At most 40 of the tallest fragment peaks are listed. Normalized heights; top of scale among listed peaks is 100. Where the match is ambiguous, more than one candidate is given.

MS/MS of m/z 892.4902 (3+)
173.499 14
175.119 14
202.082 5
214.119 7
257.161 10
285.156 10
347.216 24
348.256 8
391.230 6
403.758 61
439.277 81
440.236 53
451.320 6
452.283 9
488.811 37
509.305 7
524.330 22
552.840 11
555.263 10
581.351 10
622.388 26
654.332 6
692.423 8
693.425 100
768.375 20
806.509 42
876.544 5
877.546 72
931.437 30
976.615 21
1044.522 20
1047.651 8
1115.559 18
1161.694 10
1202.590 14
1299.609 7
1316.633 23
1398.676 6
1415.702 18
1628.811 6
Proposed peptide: (+304.21)-FGLALAVAGGVVNSALYNVDAGHR (99%)
Mods: a TMTpro tag on the N-terminus; Molecular formula: C114[13C]7H192N32[15N]2O34; Precursor mass error: -1.0 ppm; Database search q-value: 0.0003; Protein: Prohibitin 1 (Phb1, P67779); Residues: 12-35; Organism: Rattus norvegicus
Peak labels:
173.499 14 ?
175.119 14 y1
202.082 5 NS internal
214.119 7 VN internal
257.161 10 ?
285.156 10 VAGG internal
347.216 24 ?
348.256 8 ?
391.230 6 ?
403.758 61 ?
439.277 81 ?
440.236 53 y4
451.320 6 ?
452.283 9 b1
488.811 37 ?
509.305 7 b2
524.330 22 ?
552.840 11 ?
555.263 10 y5
581.351 10 ?
622.388 26 b3
654.332 6 y6
692.423 8 ?
693.425 100 b4
768.375 20 y7
806.509 42 b5
876.544 5 ?
877.546 72 b6
931.437 30 y8
976.615 21 b7
1044.522 20 y9
1047.651 8 b8
1115.559 18 y10
1161.694 10 b10
1202.590 14 y11
1299.609 7 y12-17
1316.633 23 y12
1398.676 6 y13-17
1415.702 18 y13
1628.811 6 y16

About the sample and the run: This sample is of Rattus norvegicus origin. Experimental condition: material: whole brain. The sample was digested using trypsin. Precursors were fragmented using HCD; instrument: Orbitrap Fusion.